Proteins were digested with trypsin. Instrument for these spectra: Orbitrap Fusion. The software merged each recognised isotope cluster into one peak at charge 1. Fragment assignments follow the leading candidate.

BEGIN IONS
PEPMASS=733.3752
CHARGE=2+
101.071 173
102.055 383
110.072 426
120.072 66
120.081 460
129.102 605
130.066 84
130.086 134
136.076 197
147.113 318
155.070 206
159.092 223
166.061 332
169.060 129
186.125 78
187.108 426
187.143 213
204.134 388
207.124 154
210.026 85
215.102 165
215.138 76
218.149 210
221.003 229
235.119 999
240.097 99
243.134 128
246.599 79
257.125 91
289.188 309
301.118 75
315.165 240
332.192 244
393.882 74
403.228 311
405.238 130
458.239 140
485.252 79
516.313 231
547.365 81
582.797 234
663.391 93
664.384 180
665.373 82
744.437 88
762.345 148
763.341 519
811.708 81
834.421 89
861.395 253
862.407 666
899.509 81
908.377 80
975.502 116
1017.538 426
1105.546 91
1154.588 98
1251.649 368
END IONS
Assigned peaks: 101.071 is imm. Q, 110.072 is imm. H, 129.102 is y1-H2O, 130.086 is y1-NH3, 147.113 is y1, 159.092 is imm. W, 186.125 is y2-H2O, 187.108 is a2, 204.134 is y2, 215.102 is b2, 315.165 is y3-NH3, 332.192 is y3, 908.377 is b8, 1017.538 is y9, 1154.588 is y10, 1251.649 is y11
Match: DVPHSWADLLQGK, near certain
PTMs: none; Formula: C66H100N18O20; Calculated mass: 1464.7361 Da; Matched intensity: 34%; Cleavages seen: 7 of 12; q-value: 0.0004; Stretches of unproven order: D1-V2, S5-D8